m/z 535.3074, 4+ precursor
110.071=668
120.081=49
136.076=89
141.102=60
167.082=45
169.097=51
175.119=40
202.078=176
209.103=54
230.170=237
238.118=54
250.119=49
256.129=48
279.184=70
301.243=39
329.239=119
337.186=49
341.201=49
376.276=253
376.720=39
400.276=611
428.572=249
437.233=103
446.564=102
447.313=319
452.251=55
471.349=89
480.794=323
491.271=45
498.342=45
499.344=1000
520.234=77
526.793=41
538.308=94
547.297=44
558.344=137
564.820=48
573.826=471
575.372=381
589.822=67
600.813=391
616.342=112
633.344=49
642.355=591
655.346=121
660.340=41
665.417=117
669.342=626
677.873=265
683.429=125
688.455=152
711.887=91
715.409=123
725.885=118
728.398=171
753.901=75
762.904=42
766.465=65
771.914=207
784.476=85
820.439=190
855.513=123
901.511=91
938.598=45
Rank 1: [TMT6plex]-VAVPSTAHADHLIQAK[TMT6plex], carrying a sodium ion in place of a proton (+21.982 Da) at an undetermined site - very likely
Fragment ions:
499.344 b3
110.071 H immonium
669.342 b11^2
400.276 b2
642.355 y9^2
573.826 y8^2
600.813 b10^2
575.372 y3
447.313 y2
677.873 y10^2
376.276 y1
428.572 y9^3
230.170 intact tag
771.914 y12^2
820.439 y13^2
728.398 y11^2
688.455 y4
558.344 y3-17
683.429 b5
855.513 b7
329.239 b1
725.885 b12^2
665.417 b5-18
446.564 b11^3
538.308 y7^2
471.349 a3
784.476 b6
766.465 b6-18
452.251 y10^3
209.103 internal AH
633.344 y9-18^2
564.820 y8-18^2
938.598 y6
547.297 y13^3
762.904 y12-18^2
660.340 b11-18^2
301.243 a1

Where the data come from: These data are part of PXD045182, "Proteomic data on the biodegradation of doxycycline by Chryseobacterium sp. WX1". Origin (species): Chryseobacterium sp. P567. The sample: strain: WX1; material: cells; time: 24 h; medium: doxycycline degradation medium. Proteins were digested with trypsin. Spectra were acquired by HCD fragmentation; the instrument was Orbitrap Exploris 480.